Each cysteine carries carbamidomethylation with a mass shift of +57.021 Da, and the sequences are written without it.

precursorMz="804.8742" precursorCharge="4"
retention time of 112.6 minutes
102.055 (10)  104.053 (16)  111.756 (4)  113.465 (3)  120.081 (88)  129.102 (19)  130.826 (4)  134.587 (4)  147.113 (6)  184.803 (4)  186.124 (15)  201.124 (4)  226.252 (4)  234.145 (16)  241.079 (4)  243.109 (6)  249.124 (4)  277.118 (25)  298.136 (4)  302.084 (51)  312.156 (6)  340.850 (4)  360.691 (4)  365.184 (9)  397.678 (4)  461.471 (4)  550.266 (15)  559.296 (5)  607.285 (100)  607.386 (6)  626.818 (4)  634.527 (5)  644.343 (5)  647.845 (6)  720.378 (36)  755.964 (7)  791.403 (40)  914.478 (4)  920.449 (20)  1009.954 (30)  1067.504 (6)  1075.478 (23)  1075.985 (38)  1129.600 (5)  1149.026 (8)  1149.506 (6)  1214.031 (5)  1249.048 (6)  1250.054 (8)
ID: GKPVDFVLCIGDDRSDEDMFEAIGNAMSK
Conf.: strong, 90%
Modifications: only the fixed ones; Explained intensity: 78%; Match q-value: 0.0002; Protein match: Probable alpha,alpha-trehalose-phosphate synthase [UDP-forming] 7 (TPS7, Q9LMI0); Species: Arabidopsis thaliana; Observed mass: 3215.468 Da; Residues whose order the peaks leave open: G1-K2, P3-F6, V7-I10, G11-D18, N25-A26
What each peak is: [(607.285, "y6"), (120.081, "F immonium"), (791.403, "y8"), (1075.985, "b19^2+ M+1"), (720.378, "y7"), (1009.954, "b18^2+"), (277.118, "int(FE)"), (1075.478, "b19^2+"), (920.449, "y9"), (129.102, "y1-H2O"), (234.145, "y2"), (104.053, "M immonium"), (550.266, "y5"), (186.124, "b2"), (102.055, "E immonium"), (365.184, "y3"), (1149.026, "b20^2+"), (147.113, "y1"), (1249.048, "b22^2+"), (243.109, "int(GNA)"), (1067.504, "y10"), (312.156, "int(PVD)"), (1129.600, "b10"), (644.343, "b6"), (360.691, "y7^2+"), (249.124, "int(FE-CO)")]

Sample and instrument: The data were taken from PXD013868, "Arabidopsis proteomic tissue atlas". The material is from Arabidopsis thaliana. Sample details: strain: Columbia-0; genotype: wild type. Protease: trypsin. Note that the data were acquired on Q Exactive HF with HCD fragmentation.